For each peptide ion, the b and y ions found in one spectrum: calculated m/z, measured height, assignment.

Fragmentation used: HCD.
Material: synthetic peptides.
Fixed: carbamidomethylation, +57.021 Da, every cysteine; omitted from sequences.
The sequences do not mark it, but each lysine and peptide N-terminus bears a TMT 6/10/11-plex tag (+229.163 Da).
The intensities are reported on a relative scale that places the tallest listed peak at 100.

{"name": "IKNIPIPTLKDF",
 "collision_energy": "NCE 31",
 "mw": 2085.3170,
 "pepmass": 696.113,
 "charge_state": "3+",
 "mz_values": [343.2543, 350.7597, 407.7812, 464.3232, 475.2814, 512.8496, 569.3916, 580.3499, 638.3711, 668.4418, 751.4551, 814.5551, 852.5028, 872.5423, 927.6392, 949.5556, 1062.6396, 1137.7760, 1159.6924],
 "intensity_values": [2.00, 2.00, 15.00, 100.00, 28.00, 10.00, 83.98, 2.00, 4.00, 2.00, 2.00, 1.00, 2.00, 1.00, 4.00, 26.00, 1.00, 4.00, 12.00],
 "annotation": ["b1", "b2(2+)", "b3(2+)", "b4(2+)", "y6(2+)", "b5(2+)", "b6(2+)", "y8(2+)", "y3", "b8(2+)", "y4", "b3", "y5", "y11(2+)", "b4", "y6", "y7", "b6", "y8"]}

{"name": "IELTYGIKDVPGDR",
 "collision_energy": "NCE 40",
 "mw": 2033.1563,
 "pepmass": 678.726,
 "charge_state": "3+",
 "mz_values": [175.1190, 290.1459, 343.2543, 347.1674, 444.2201, 472.2969, 508.2903, 543.2885, 564.8323, 585.3809, 593.3431, 658.3155, 674.8748, 686.4286, 688.9313, 725.3986, 746.4448, 781.9406, 795.9790, 846.4619, 849.4919, 906.5134, 930.5296, 1015.5734, 1019.5975, 1185.6790, 1348.7422, 1449.7899],
 "intensity_values": [81.01, 3.00, 26.00, 3.00, 43.99, 42.99, 2.00, 100.00, 2.00, 20.00, 4.00, 7.00, 3.00, 20.00, 6.00, 3.00, 48.00, 7.00, 4.00, 6.00, 5.00, 12.00, 5.00, 2.00, 4.00, 3.00, 2.00, 1.00],
 "annotation": ["y1", "y2", "b1", "y3", "y4", "b2", "y7(2+)", "y5", "y8(2+)", "b3", "y9(2+)", "y6", "y10(2+)", "b4", "b8(2+)", "y11(2+)", "b9(2+)", "y12(2+)", "b10(2+)", "y13(2+)", "b5", "b6", "b13(2+)", "y7", "b7", "y9", "y10", "y11"]}

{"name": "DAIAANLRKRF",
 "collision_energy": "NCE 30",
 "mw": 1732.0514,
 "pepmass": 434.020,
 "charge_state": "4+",
 "mz_values": [345.1971, 416.2343, 463.6278, 523.3314, 529.3184, 567.3589, 600.3555, 602.8774],
 "intensity_values": [14.28, 100.00, 14.28, 42.85, 57.13, 14.28, 14.28, 14.28],
 "annotation": ["b1", "b2", "y10(3+)", "b10(3+)", "b3", "y7(2+)", "b4", "y8(2+)"]}

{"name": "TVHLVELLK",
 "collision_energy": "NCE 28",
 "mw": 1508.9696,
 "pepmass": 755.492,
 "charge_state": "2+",
 "mz_values": [331.2179, 376.2757, 430.2863, 454.7738, 489.3598, 511.3158, 540.8525, 567.3452, 590.3868, 602.4438, 680.4293, 731.4865, 779.4977, 830.5549, 908.5403, 943.6389, 1021.6243, 1080.6979, 1134.7084, 1179.7662],
 "intensity_values": [47.00, 95.02, 100.00, 7.00, 48.00, 8.00, 15.00, 77.98, 9.00, 60.01, 89.01, 83.01, 58.01, 97.02, 43.99, 56.01, 30.00, 72.02, 34.01, 22.00],
 "annotation": ["b1", "y1", "b2", "b6(2+)", "y2", "b7(2+)", "y7(2+)", "b3", "y8(2+)", "y3", "b4", "y4", "b5", "y5", "b6", "y6", "b7", "y7", "b8", "y8"]}

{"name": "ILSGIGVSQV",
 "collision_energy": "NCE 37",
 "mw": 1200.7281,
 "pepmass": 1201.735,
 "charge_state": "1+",
 "mz_values": [246.1448, 333.1768, 343.2543, 456.3383, 543.3704, 600.3918, 713.4759, 770.4974, 869.5658, 956.5978, 1084.6564],
 "intensity_values": [2.00, 4.00, 100.00, 62.01, 46.00, 95.02, 38.99, 68.99, 18.99, 9.00, 3.00],
 "annotation": ["y2", "y3", "b1", "b2", "b3", "b4", "b5", "b6", "b7", "b8", "b9"]}

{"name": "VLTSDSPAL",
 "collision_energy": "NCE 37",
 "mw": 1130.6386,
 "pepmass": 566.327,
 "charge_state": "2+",
 "mz_values": [132.1019, 203.1390, 300.1918, 329.2386, 387.2238, 442.3227, 543.3704, 630.4024, 745.4293, 832.4614, 1000.5513],
 "intensity_values": [8.00, 8.00, 41.99, 23.00, 2.00, 25.00, 26.00, 15.00, 100.00, 89.99, 9.00],
 "annotation": ["y1", "y2", "y3", "b1", "y4", "b2", "b3", "b4", "b5", "b6", "b8"]}

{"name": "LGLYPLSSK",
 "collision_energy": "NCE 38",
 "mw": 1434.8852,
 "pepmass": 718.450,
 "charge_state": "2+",
 "mz_values": [343.2543, 376.2757, 380.7419, 400.2757, 462.2736, 463.3078, 513.3598, 550.3398, 663.4238, 676.4232, 760.4766, 773.4759, 886.5599, 923.5400, 973.5920, 1036.6240, 1060.6240, 1093.6455],
 "intensity_values": [43.99, 25.00, 4.00, 56.01, 1.00, 23.00, 89.01, 34.01, 8.00, 60.99, 100.00, 2.00, 6.00, 23.00, 4.00, 4.00, 2.00, 16.00],
 "annotation": ["b1", "y1", "y5(2+)", "b2", "y6(2+)", "y2", "b3", "y3", "y4", "b4", "y5", "b5", "b6", "y6", "b7", "y7", "b8", "y8"]}